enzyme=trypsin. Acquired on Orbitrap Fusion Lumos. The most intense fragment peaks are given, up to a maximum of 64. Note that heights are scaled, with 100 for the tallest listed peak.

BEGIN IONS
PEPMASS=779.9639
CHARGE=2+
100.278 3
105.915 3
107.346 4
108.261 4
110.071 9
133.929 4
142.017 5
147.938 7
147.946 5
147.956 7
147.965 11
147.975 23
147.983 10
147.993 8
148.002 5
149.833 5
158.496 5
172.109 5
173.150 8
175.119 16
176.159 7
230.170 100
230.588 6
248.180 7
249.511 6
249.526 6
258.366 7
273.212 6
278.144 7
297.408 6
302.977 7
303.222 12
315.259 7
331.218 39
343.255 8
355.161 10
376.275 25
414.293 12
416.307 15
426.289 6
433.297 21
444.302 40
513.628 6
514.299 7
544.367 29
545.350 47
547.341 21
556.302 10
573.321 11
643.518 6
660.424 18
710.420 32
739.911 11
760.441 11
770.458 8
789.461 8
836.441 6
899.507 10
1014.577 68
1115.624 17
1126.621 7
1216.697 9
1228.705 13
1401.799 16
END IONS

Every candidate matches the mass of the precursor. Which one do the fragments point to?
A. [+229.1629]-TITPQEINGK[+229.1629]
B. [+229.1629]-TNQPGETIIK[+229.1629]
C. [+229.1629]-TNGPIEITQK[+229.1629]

A = [+229.1629]-TITPQEINGK[+229.1629].

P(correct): 0.99
Peak annotations:
| m/z | ion |
|---|---|
| 230.170 | whole tag |
| 1014.577 | y7 |
| 545.350 | b3 |
| 444.302 | b2 |
| 331.218 | b1 |
| 376.275 | y1 |
| 547.341 | y3 |
| 433.297 | y2 |
| 660.424 | y4 |
| 1115.624 | y8 |
| 416.307 | a2 |
| 1228.705 | y9 |
| 303.222 | a1 |
| 355.161 | internal PQE |
| 899.507 | b6 |
| 789.461 | y5 |
| 770.458 | b5 |
| 1126.621 | b8 |
| 426.289 | b2-H2O |